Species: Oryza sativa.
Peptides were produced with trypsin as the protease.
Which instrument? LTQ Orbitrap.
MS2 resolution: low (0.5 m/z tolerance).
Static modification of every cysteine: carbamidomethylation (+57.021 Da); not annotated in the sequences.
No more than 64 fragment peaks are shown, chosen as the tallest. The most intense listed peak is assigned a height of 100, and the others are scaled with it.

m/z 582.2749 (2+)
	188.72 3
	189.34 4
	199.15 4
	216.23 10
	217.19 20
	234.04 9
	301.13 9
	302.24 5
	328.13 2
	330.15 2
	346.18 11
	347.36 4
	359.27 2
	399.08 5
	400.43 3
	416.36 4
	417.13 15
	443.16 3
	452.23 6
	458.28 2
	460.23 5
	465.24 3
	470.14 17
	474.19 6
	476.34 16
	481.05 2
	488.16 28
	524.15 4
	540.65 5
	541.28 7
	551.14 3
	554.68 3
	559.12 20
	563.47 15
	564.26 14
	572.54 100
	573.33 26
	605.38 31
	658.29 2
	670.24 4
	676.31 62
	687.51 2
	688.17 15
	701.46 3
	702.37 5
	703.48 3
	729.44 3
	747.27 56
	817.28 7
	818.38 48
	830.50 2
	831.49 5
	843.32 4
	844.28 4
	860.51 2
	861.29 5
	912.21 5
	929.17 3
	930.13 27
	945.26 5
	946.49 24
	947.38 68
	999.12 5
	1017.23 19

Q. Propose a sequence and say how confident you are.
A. SEEAAAEELSK
P(correct): 99%

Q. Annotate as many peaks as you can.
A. [(234.04, "y2"), (476.34, "y4"), (605.38, "y5"), (676.31, "y6"), (747.27, "y7"), (818.38, "y8"), (947.38, "y9"), (217.19, "b2"), (346.18, "b3"), (417.13, "b4"), (488.16, "b5"), (559.12, "b6"), (688.17, "b7"), (817.28, "b8"), (930.13, "b9"), (1017.23, "b10"), (216.23, "y2-H2O"), (458.28, "y4-H2O"), (658.29, "y6-H2O"), (729.44, "y7-H2O"), (199.15, "b2-H2O"), (328.13, "b3-H2O"), (399.08, "b4-H2O"), (470.14, "b5-H2O"), (541.28, "b6-H2O"), (670.24, "b7-H2O"), (912.21, "b9-H2O")]

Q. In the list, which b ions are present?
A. b2, b3, b4, b5, b6, b7, b8, b9 and b10.

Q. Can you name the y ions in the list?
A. y2, y4, y5, y6, y7, y8 and y9.

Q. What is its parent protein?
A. Os03g0852500 protein (Os03g0852500, Q0DLQ0), residues 142 to 152 (shared; other genes: 2).

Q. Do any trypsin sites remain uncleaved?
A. Count: 0.